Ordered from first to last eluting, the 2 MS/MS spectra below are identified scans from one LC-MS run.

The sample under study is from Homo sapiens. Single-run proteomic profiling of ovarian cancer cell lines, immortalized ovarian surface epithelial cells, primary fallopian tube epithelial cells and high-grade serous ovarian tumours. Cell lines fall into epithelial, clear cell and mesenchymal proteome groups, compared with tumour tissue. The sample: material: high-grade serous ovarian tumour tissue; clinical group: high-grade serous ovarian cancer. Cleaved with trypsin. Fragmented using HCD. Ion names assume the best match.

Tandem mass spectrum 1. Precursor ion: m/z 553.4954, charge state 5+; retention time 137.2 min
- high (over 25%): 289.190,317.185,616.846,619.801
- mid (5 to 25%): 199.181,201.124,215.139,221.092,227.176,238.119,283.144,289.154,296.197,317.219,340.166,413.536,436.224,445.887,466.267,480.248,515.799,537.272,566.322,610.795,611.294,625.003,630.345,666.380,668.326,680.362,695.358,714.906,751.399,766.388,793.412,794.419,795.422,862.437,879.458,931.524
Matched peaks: 201.12 [internal VT]; 215.14 [internal LT]; 317.22 [y3+]; 413.54 [b10+++]; 445.89 [b11+++]; 466.27 [y8++]; 515.80 [y9++]; 566.32 [y10++]; 610.80 [b10-H2O++]; 611.29 [b10-H2O++ 13C]; 616.85 [y11++]; 619.80 [b10++]; 666.38 [y12++]; 668.33 [b11++]; 714.91 [y13++]; 766.39 [b13++]; 931.52 [y8+]
Possible identities: {"KC[Carbamidomethyl]DLHRLEEGPPVTTVLTREDGLK": "90%"}
Order not fixed by the main ion series: K1-G10, L17-D21, G22-K24

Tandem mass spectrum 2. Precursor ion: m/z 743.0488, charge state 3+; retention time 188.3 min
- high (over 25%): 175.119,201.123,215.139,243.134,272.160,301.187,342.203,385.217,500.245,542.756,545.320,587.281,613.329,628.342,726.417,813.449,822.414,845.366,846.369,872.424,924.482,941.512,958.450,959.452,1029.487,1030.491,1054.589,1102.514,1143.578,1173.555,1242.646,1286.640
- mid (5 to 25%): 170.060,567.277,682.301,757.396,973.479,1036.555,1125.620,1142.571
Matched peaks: 201.12 [internal SL]; 385.22 [y3+]; 500.25 [y4+]; 542.76 [b10-H2O++]; 545.32 [b5+]; 587.28 [b11++]; 613.33 [y5+]; 726.42 [y6+]; 757.40 [b7+]; 813.45 [y7+]; 872.42 [b8+]; 924.48 [y8-NH3+]; 941.51 [y8+]; 973.48 [b9+]; 1054.59 [y9+]; 1102.51 [b10+]; 1125.62 [y10+]; 1173.56 [b11+]; 1286.64 [b12+]
Possible identities: {"FRGALPDDTEALQSLIDTHK": "99%"}
Order not fixed by the main ion series: F1-L5, P6-D7, T18-K20
Looks chimeric with: ELVLALYDYQEK, 2+, precursor 742.39. Ions: 243.13 [b2+]; 342.20 [b3+]; 567.28 [y4+]; 682.30 [y5+]; 845.37 [y6+]; 958.45 [y7+]; 1029.49 [y8+]; 1142.57 [y9+]